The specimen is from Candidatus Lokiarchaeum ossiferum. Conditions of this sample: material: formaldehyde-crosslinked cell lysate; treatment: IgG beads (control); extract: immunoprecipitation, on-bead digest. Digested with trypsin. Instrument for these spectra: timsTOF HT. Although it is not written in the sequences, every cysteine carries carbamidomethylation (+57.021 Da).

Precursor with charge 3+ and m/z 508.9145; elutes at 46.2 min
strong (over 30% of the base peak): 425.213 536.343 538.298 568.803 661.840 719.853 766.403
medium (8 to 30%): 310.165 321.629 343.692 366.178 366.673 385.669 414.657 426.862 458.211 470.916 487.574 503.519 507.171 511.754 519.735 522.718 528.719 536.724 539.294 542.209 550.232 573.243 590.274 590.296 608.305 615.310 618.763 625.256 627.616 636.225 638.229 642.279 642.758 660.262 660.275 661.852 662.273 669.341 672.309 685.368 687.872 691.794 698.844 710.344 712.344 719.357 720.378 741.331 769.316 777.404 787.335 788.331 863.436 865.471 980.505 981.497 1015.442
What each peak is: 536.34 -> y4; 568.80 -> y9^2; 573.24 -> int DWRD; 660.28 -> b5; 661.84 -> y10^2; 710.34 -> y11-H2O^2; 719.36 -> y11^2; 741.33 -> b6-H2O; 766.40 -> y6; 865.47 -> y7; 980.51 -> y8
Likeliest peptide: SDWRDVDDLIYK
Estimated probability: 99%
Modified residues: none | Calculated monoisotopic mass: 1523.7256 Da | Share of listed intensity explained: 26% | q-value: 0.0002 | Protein match: Uncharacterized protein (NEF87_004486, A0ABY6HXW5) | Protein's organism: Candidatus Lokiarchaeum | Observed mass: 1523.722 Da